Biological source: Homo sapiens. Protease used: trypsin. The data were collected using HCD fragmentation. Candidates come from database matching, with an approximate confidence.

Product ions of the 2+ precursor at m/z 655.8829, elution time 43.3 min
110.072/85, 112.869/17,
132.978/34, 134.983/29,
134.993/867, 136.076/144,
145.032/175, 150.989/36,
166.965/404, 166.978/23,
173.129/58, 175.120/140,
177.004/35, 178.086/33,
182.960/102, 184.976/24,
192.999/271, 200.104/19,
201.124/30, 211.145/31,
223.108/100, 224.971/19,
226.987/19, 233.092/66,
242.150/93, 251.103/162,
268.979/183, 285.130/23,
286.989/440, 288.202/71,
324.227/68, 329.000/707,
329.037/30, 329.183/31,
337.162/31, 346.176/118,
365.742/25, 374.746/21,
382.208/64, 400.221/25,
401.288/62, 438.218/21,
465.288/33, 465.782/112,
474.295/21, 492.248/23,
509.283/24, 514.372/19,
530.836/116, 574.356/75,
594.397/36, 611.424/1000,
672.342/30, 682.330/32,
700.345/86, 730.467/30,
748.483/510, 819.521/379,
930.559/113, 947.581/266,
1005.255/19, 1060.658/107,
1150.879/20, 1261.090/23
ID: YSIQAHPLLLR
Match confidence: very high
Mods: none
Matched intensity: 53%
Backbone bonds with an ion: 10 of 10
Source protein: Pecanex-like protein 4 (PCNX4, Q63HM2)
Protein's organism: Homo sapiens
Measured neutral mass: 1309.751 Da
Fragment assignments:
110.072/85 Imm-H, 112.869/17 n/a,
132.978/34 n/a, 134.983/29 n/a,
134.993/867 n/a, 136.076/144 Imm-Y,
145.032/175 n/a, 150.989/36 n/a,
166.965/404 n/a, 166.978/23 n/a,
173.129/58 int(SI-28), 175.120/140 y1,
177.004/35 n/a, 178.086/33 n/a,
182.960/102 n/a, 184.976/24 n/a,
192.999/271 n/a, 200.104/19 int(QA),
201.124/30 int(SI), 211.145/31 int(PL),
223.108/100 a2, 224.971/19 n/a,
226.987/19 n/a, 233.092/66 b2-18,
242.150/93 int(IQ), 251.103/162 b2,
268.979/183 n/a, 285.130/23 n/a,
286.989/440 n/a, 288.202/71 y2,
324.227/68 int(PLL), 329.000/707 n/a,
329.037/30 n/a, 329.183/31 int(SIQ),
337.162/31 int(QAH), 346.176/118 b3-18,
365.742/25 n/a, 374.746/21 y6(2+),
382.208/64 n/a, 400.221/25 int(SIQA),
401.288/62 y3, 438.218/21 n/a,
465.288/33 n/a, 465.782/112 y8-17(2+),
474.295/21 y8(2+), 492.248/23 b4,
509.283/24 n/a, 514.372/19 y4,
530.836/116 y9(2+), 574.356/75 y10(2+),
594.397/36 y5-17, 611.424/1000 y5,
672.342/30 n/a, 682.330/32 b6-18,
700.345/86 b6, 730.467/30 n/a,
748.483/510 y6, 819.521/379 y7,
930.559/113 y8-17, 947.581/266 y8,
1005.255/19 n/a, 1060.658/107 y9,
1150.879/20 n/a, 1261.090/23 n/a